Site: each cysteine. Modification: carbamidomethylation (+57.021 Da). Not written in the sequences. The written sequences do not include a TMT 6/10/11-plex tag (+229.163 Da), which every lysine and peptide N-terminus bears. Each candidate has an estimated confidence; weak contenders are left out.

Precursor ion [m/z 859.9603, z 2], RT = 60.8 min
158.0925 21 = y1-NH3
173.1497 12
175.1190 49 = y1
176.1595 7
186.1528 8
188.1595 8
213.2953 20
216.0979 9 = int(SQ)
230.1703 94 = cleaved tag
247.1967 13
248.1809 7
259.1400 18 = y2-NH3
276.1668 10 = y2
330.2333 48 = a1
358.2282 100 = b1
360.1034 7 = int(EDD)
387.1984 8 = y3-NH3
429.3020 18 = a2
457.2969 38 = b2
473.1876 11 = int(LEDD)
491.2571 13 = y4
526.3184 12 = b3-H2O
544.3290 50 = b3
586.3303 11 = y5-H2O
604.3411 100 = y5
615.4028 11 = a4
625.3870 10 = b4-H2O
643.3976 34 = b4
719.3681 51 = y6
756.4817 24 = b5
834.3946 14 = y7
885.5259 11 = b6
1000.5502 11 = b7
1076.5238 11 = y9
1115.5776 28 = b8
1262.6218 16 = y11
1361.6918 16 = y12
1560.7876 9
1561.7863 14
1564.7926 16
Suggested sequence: QVSVLEDDLSQTR (0.99)
Mods: only the fixed ones
Molecular formula: C69[13C]4H124N19[15N]O27
Monoisotopic mass: 1717.9049 Da
Mass error: +0.6 ppm
Intensity explained: 88%
From protein: Nuclear distribution protein nudE-like 1 (Ndel1, Q9ERR1)

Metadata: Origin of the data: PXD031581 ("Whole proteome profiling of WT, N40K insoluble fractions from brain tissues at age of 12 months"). organism=Mus musculus. Sample details: run type: fraction series; material: hippocampus; time: 12 months of age; extract: RIPA-insoluble fraction (8 M urea, 2% SDS); tmt mix: wild type and N40K transgenic; fraction: 28. Digested with trypsin. MS instrument: Q Exactive HF | fragmentation: HCD.